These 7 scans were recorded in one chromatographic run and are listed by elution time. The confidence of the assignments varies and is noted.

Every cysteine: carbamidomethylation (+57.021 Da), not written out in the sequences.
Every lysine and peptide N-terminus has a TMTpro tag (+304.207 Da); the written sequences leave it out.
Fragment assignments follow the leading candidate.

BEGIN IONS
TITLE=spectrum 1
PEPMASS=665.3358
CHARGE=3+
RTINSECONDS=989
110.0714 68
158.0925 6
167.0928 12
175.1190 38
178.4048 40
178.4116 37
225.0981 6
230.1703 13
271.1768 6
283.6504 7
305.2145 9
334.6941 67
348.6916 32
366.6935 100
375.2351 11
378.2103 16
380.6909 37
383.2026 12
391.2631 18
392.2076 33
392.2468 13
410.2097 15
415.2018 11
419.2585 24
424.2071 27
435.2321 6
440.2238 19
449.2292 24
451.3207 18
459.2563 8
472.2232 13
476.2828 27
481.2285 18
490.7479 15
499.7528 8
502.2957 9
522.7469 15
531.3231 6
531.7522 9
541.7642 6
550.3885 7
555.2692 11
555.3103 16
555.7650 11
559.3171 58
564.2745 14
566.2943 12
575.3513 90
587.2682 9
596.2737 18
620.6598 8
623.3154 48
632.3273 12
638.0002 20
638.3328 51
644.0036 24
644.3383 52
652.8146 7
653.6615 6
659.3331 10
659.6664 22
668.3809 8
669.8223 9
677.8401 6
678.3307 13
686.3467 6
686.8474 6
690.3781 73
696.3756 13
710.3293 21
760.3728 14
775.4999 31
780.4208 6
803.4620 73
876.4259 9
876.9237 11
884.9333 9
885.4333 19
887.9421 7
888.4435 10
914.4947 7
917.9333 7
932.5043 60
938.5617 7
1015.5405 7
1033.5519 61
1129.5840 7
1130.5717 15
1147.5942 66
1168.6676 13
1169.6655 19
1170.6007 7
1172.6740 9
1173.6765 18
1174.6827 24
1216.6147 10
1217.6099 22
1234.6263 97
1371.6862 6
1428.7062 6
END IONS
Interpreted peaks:
y1 175.1190
y3 375.2351
y4 476.2828
y5 575.3513
y6 690.3781
y7 803.4620
y8 932.5043
y9 1033.5519
y10 1147.5942
y11 1234.6263
y12 1371.6862
y12 2+ 686.3467
y13 1428.7062
b1 419.2585
b2 566.2943
b3 623.3154
b4 760.3728
b4 2+ 380.6909
b5 2+ 424.2071
b6 2+ 481.2285
b7 2+ 531.7522
b8 2+ 596.2737
b9 2+ 652.8146
b10 2+ 710.3293
y1-NH3 158.0925
y2-NH3 271.1768
y4-NH3 459.2563
y8-H2O 914.4947
y9-H2O 1015.5405
y10-H2O 1129.5840
y10-NH3 1130.5717
y11-H2O 1216.6147
y11-NH3 1217.6099
y12-NH3 2+ 677.8401
b2-CH4SO 502.2957
b3-CH4SO 559.3171
b4-CH4SO 696.3756
b5-H2O 2+ 415.2018
b6-H2O 2+ 472.2232
b7-H2O 2+ 522.7469
b8-H2O 2+ 587.2682
a1 391.2631
precursor-CH4SO 3+ 644.0036
precursor-H2O 3+ 659.3331
precursor-NH3 3+ 659.6664
internal-HS 225.0981
imm H 110.0714
whole tag 305.2145
precursor-CH4SO 3+ isotope 644.3383
y12 2+ isotope 686.8474
Best candidate: NM[Oxidation]GHSNTEIDVTSLR (prob. 0.99)

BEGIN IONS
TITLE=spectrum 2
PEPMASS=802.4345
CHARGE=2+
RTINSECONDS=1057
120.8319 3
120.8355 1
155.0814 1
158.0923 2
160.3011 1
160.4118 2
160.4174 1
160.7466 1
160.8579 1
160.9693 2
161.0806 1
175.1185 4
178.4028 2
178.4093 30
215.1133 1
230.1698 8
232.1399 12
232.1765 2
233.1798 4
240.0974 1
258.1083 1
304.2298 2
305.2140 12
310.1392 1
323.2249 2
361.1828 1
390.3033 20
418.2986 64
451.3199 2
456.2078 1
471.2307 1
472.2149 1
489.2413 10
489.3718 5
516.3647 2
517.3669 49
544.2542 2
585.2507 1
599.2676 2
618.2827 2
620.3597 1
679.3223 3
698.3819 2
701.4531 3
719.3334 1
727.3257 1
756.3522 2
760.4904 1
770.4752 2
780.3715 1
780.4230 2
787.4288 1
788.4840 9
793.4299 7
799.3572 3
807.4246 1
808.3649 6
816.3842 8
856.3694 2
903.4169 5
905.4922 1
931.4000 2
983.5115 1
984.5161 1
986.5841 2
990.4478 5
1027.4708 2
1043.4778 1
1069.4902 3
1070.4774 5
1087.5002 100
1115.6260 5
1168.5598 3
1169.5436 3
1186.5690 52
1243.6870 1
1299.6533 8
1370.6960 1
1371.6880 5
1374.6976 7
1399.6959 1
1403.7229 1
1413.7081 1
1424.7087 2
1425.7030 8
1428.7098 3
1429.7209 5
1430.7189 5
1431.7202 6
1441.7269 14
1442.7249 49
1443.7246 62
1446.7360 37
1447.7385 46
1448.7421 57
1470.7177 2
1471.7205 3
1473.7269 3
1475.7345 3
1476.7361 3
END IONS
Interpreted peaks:
y1 175.1185
y2 232.1399
y3 361.1828
y4 489.2413
y5 618.2827
y6 719.3334
y7 816.3842
y8 903.4169
y9 990.4478
y10 1087.5002
y10 2+ 544.2542
y11 1186.5690
b1 418.2986
b2 517.3669
b4 701.4531
b5 788.4840
b7 986.5841
b8 1115.6260
b9 1243.6870
y1-NH3 158.0923
y2-NH3 215.1133
y4-H2O 471.2307
y4-NH3 472.2149
y7-NH3 799.3572
y10-H2O 1069.4902
y10-NH3 1070.4774
y11-H2O 1168.5598
y11-NH3 1169.5436
b5-H2O 770.4752
a1 390.3033
a2 489.3718
a5 760.4904
precursor-H2O 2+ 793.4299
internal-EQ-H2O 240.0974
internal-EQ 258.1083
internal-PTEQ 456.2078
internal-PTEQE 585.2507
internal-PSSPTE 599.2676
whole tag 305.2140
Best candidate: IVPSSPTEQEGR (prob. 0.99)

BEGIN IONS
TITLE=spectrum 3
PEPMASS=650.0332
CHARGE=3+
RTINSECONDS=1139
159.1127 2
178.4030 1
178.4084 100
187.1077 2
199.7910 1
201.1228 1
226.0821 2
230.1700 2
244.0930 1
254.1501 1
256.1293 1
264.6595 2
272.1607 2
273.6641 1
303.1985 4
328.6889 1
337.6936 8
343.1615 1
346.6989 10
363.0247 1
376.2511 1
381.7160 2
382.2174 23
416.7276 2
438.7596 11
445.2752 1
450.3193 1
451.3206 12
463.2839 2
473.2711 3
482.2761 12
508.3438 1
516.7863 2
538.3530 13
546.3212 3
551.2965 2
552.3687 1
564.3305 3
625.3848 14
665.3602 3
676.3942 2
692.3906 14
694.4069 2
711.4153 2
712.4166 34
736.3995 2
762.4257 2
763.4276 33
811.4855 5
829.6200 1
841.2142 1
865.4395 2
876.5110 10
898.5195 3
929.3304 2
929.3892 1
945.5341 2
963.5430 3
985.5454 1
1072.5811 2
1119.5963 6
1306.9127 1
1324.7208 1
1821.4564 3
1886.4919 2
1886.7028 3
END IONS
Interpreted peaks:
y1 451.3206
y2 538.3530
y3 625.3848
y4 712.4166
y5 811.4855
y6 898.5195
y7 985.5454
y8 1072.5811
b1 376.2511
b2 463.2839
b3 564.3305
b4 692.3906
b5 763.4276
b6 876.5110
b7 963.5430
y4-H2O 694.4069
b2-H2O 445.2752
b3-H2O 546.3212
b7-H2O 945.5341
b9-H2O 1119.5963
internal-SV-CO 159.1127
internal-SV 187.1077
internal-LS 201.1228
internal-ALS-H2O 254.1501
internal-ALS 272.1607
Best candidate: ASTQALSSSVSSSK (prob. 0.99)

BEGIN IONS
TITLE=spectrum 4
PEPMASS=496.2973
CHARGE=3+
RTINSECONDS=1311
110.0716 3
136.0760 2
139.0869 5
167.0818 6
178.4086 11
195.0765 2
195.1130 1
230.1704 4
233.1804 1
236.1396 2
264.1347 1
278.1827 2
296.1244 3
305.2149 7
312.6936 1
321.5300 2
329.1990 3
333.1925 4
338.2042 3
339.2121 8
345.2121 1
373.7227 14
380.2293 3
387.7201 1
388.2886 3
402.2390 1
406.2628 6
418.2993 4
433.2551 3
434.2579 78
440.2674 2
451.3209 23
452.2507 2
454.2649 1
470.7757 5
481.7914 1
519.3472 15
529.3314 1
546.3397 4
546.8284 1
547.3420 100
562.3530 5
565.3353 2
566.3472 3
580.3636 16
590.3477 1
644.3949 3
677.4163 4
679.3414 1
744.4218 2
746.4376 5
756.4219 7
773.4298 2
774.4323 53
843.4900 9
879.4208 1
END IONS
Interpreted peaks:
y1 451.3209
y2 580.3636
y3 677.4163
y3 2+ 339.2121
y4 746.4376
y4 2+ 373.7227
y5 843.4900
y6 2+ 470.7757
b1 434.2579
b2 547.3420
b3 644.3949
y2-H2O 562.3530
b2-H2O 529.3314
a1 406.2628
a2 519.3472
internal-PS[Dehydrated]-CO 139.0869
internal-PS[Dehydrated] 167.0818
internal-PP 195.1130
internal-PPS[Dehydrated] 264.1347
internal-S[Dehydrated]PE 296.1244
whole tag 305.2149
Best candidate: ELPPS[Dehydrated]PEK (prob. 0.90)

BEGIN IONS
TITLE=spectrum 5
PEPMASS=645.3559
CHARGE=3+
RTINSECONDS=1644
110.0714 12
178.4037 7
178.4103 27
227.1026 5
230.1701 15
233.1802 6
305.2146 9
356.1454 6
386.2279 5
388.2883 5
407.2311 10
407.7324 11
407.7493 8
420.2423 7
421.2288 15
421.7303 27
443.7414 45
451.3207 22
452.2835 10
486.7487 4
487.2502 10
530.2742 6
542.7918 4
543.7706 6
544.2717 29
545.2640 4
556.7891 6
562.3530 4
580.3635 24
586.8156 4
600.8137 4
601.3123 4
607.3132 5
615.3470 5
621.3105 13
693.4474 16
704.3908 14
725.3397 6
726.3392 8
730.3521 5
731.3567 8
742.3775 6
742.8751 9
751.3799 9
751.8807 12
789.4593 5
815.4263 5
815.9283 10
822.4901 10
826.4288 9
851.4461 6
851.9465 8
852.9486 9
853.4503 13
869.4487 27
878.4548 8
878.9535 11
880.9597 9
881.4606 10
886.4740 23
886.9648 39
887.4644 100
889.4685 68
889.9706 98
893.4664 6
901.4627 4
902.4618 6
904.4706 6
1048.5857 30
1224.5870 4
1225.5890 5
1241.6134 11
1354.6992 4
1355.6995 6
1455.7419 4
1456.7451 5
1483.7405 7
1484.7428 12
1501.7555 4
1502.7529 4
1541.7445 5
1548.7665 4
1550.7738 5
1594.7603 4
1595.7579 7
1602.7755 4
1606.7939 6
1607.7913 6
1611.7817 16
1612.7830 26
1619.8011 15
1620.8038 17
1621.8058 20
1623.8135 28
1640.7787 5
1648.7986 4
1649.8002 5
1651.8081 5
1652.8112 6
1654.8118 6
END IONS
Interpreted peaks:
y1 451.3207
y2 580.3635
y3 693.4474
y4 822.4901
y6 1048.5857
b1 452.2835
b2 615.3470
b3 2+ 386.2279
b4 886.4740
b4 2+ 443.7414
b6 2+ 556.7891
b7 1241.6134
b7 2+ 621.3105
b8 1354.6992
b9 1483.7405
b9 2+ 742.3775
y2-H2O 562.3530
b4-NH3 869.4487
b7-NH3 1224.5870
a9 1455.7419
internal-PEE 356.1454
whole tag 305.2146
b9 2+ isotope 742.8751
b7-NH3 isotope 1225.5890
b8 isotope 1355.6995
a9 isotope 1456.7451
b9 isotope 1484.7428
Best candidate: FYRDPEEIEK (prob. 0.99)

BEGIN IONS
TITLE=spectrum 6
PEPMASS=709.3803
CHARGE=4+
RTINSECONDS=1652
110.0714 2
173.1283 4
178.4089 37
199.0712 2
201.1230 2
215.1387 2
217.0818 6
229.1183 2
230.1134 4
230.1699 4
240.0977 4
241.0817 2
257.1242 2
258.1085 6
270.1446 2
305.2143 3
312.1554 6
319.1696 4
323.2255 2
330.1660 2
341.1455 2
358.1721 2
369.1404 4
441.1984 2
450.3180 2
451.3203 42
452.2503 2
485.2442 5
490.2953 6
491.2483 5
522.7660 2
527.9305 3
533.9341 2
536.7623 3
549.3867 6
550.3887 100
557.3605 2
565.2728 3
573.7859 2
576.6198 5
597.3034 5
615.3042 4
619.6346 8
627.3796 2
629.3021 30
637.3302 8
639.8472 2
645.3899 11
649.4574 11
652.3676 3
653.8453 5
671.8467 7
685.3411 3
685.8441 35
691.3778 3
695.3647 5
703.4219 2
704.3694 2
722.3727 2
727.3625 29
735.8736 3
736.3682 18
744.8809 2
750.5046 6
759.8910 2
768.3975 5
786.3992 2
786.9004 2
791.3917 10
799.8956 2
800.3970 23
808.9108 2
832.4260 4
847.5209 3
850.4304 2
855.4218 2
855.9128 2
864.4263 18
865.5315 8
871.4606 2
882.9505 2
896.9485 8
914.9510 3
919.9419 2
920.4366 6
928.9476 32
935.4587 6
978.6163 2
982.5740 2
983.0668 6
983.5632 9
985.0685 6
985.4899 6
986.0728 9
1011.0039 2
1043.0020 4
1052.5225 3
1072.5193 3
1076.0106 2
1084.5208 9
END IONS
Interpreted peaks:
y1 451.3203
y2 550.3887
y3 649.4574
y4 750.5046
y5 865.5315
y6 978.6163
b3 490.2953
b4 637.3302
b7 935.4587
b8 1072.5193
b8 2+ 536.7623
b9 2+ 565.2728
b10 2+ 629.3021
b11 2+ 685.8441
b12 2+ 736.3682
b13 2+ 800.3970
b14 2+ 864.4263
b15 2+ 928.9476
b16 2+ 985.4899
b17 2+ 1043.0020
y5-H2O 847.5209
b7-CH4SO 871.4606
b12-H2O 2+ 727.3625
b13-H2O 2+ 791.3917
b14-H2O 2+ 855.4218
b14-NH3 2+ 855.9128
b15-H2O 2+ 919.9419
b15-NH3 2+ 920.4366
b18-H2O 2+ 1084.5208
internal-TV-CO 173.1283
internal-DT-H2O 199.0712
internal-TV 201.1230
internal-IT 215.1387
internal-DT 217.0818
internal-LD 229.1183
internal-TQ 230.1134
internal-QE-H2O 240.0977
internal-QQ 257.1242
internal-QE 258.1085
internal-LDT-H2O 312.1554
internal-LDT 330.1660
internal-TQQ 358.1721
imm H 110.0714
whole tag 305.2143
Best candidate: GAGM[Oxidation]P[Oxidation]GQHGQITQQELDTVVK (prob. 0.75)

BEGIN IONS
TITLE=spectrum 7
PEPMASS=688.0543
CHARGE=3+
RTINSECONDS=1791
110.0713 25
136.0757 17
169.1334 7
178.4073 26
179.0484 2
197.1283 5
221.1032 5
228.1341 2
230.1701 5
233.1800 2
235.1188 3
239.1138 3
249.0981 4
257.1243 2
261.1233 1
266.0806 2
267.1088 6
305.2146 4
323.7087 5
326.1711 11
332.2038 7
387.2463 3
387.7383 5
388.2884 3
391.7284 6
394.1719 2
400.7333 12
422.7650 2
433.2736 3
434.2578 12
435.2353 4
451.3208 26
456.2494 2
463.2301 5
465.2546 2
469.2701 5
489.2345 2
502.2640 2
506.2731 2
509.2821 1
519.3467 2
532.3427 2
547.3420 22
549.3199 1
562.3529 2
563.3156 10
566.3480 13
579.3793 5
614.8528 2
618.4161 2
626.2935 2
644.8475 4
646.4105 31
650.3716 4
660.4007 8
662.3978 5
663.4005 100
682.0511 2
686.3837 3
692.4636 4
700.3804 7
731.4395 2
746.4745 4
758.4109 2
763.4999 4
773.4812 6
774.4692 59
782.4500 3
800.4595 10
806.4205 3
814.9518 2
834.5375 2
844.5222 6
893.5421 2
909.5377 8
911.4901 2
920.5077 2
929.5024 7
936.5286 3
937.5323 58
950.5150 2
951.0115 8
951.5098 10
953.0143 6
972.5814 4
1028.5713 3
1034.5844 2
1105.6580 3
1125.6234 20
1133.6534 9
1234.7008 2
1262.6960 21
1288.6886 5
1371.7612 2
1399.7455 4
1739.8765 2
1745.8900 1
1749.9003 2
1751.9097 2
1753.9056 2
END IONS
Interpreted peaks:
y1 451.3208
y2 566.3480
y3 663.4005
y3 2+ 332.2038
y4 800.4595
y4 2+ 400.7333
y5 929.5024
y5 2+ 465.2546
y6 1028.5713
y7 1125.6234
y7 2+ 563.3156
y8 1288.6886
y8 2+ 644.8475
y10 2+ 758.4109
y11 2+ 814.9518
b1 434.2578
b2 547.3420
b3 646.4105
b4 774.4692
b5 937.5323
b6 1034.5844
b7 1133.6534
b8 1262.6960
b9 1399.7455
b9 2+ 700.3804
b11 2+ 806.4205
y2-NH3 549.3199
y4-H2O 782.4500
y4-H2O 2+ 391.7284
y5-H2O 911.4901
y5-H2O 2+ 456.2494
y6-NH3 2+ 506.2731
b5-NH3 920.5077
a2 519.3467
a3 618.4161
a4 746.4745
a5 909.5377
a7 1105.6580
a8 1234.7008
a9 1371.7612
precursor-H2O 3+ 682.0511
internal-PV-CO 169.1334
internal-PV 197.1283
internal-VQ 228.1341
internal-HP 235.1188
internal-EH-CO 239.1138
internal-EH-H2O 249.0981
internal-YP 261.1233
internal-EH 267.1088
internal-PVE 326.1711
internal-PVEH 463.2301
internal-YPVE 489.2345
imm H 110.0713
imm Y 136.0757
whole tag 305.2146
Best candidate: ELVQYPVEHPDK (prob. 0.99)

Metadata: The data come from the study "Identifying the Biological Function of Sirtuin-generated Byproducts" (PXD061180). Sample: Homo sapiens. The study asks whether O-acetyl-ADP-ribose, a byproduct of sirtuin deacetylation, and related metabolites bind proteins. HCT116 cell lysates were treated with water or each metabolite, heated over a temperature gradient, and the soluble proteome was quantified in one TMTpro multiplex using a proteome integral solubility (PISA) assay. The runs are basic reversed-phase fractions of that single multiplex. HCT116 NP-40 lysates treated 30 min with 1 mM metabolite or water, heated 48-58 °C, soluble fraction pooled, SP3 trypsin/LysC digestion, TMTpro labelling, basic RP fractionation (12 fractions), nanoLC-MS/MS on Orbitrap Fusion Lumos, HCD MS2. The sample: strain: HCT116; material: cell lysate; extract: soluble fraction after 48-58 °C heat gradient; multiplexed treatments: water control, O-acetyl-ADP-ribose, ADP-ribose, nicotinamide, NAD, AMP (1 mM each). Proteolysis was carried out with trypsin. Instrument and fragmentation method: Orbitrap Fusion Lumos, HCD.